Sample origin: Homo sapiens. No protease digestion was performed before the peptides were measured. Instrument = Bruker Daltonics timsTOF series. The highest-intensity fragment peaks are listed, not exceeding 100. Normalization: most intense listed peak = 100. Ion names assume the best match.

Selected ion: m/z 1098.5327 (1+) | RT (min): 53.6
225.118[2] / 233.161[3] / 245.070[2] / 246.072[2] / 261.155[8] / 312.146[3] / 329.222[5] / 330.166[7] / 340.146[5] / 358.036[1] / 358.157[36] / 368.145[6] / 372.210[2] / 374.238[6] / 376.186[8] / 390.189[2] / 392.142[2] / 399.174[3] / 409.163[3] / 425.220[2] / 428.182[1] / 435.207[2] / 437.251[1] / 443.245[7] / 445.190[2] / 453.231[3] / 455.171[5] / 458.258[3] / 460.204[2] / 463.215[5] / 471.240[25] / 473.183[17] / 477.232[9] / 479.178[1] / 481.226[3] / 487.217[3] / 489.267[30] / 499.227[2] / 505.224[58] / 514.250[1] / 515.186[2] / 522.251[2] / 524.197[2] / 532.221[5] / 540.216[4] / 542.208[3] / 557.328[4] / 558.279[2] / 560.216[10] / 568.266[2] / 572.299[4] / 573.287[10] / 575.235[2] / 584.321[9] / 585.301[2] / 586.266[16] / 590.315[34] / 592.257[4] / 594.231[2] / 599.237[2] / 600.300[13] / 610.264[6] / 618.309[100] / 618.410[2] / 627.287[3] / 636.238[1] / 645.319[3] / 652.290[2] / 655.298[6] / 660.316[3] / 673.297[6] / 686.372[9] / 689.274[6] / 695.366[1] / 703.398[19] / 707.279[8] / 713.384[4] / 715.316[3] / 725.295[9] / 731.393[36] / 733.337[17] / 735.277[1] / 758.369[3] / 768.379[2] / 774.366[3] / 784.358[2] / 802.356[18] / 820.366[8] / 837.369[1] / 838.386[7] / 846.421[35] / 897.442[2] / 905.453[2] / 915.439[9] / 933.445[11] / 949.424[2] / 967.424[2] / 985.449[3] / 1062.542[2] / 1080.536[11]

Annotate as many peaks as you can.
618.309 (b5) | 505.224 (int(FIDE)) | 358.157 (int(IDE)) | 731.393 (b6) | 846.421 (b7) | 590.315 (a5) | 489.267 (b4) | 471.240 (int(IDEI)) | 703.398 (a6) | 473.183 (int(DEID)) | 600.300 (b5-18) | 1080.536 (p-18) | 933.445 (b8) | 915.439 (b8-18) | 725.295 (y6) | 376.186 (int(FID)) | 261.155 (b2) | 707.279 (y6-18) | 820.366 (y7-18) | 838.386 (y7) | 610.264 (y5) | 374.238 (b3) | 368.145 (y3) | 463.215 (y4-18) | 340.146 (int(IDE-18)) | 713.384 (b6-18) | 592.257 (y5-18) | 233.161 (a2) | 481.226 (y4) | 985.449 (y8) | 905.453 (a8) | 967.424 (y8-18) | 445.190 (int(EIDS))

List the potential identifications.
IFIDEIDSF - 99%